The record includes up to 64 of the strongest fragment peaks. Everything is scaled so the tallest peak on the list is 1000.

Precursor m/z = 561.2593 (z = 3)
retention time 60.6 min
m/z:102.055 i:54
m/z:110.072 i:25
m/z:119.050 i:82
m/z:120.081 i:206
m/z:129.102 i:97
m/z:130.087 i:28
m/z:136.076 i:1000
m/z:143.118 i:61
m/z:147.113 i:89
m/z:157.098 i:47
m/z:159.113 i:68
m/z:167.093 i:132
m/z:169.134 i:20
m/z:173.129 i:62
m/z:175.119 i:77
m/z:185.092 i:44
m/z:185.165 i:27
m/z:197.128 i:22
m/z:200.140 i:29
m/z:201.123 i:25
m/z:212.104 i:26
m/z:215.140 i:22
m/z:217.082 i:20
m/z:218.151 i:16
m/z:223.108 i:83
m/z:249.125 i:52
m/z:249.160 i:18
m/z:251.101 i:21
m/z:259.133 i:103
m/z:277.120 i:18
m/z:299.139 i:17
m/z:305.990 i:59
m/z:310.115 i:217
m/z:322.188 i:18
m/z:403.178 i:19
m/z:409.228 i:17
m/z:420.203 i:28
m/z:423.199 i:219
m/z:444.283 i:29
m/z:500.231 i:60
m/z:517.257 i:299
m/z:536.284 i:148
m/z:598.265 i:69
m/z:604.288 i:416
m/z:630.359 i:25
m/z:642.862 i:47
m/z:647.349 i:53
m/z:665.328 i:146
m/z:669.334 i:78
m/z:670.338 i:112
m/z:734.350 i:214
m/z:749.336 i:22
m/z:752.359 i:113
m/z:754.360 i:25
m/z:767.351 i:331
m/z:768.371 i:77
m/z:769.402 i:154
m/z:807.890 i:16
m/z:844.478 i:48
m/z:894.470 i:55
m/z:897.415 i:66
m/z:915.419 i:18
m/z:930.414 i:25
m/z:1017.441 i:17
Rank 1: (cam)-HDIIESYYSPNMR (0.40); H(cam)DIIESYYSPNMR (0.35)
The site of the modification is ambiguous.
Fragment ions (top candidate): 175.119 is y1 | 420.203 is y3 | 517.257 is y4 | 259.133 is y4++ | 604.288 is y5 | 767.351 is y6 | 930.414 is y7 | 1017.441 is y8 | 310.115 is b2 | 423.199 is b3 | 212.104 is b3++ | 536.284 is b4 | 665.328 is b5 | 752.359 is b6 | 915.419 is b7 | 403.178 is y3-NH3 | 500.231 is y4-NH3 | 749.336 is y6-H2O | 734.350 is b6-H2O | 897.415 is b7-H2O | 167.093 is a1 | 157.098 is internal SP-CO | 185.092 is internal SP | 217.082 is internal ES | 223.108 is internal SY-CO | 251.101 is internal SY | 102.055 is E immonium | 110.072 is H immonium | 136.076 is Y immonium

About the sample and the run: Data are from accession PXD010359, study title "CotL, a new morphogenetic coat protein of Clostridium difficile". The sample analysed here came from Clostridioides difficile 630. The peptides result from digestion with trypsin. The measurements used Q Exactive HF as the mass spectrometer and HCD for fragmentation.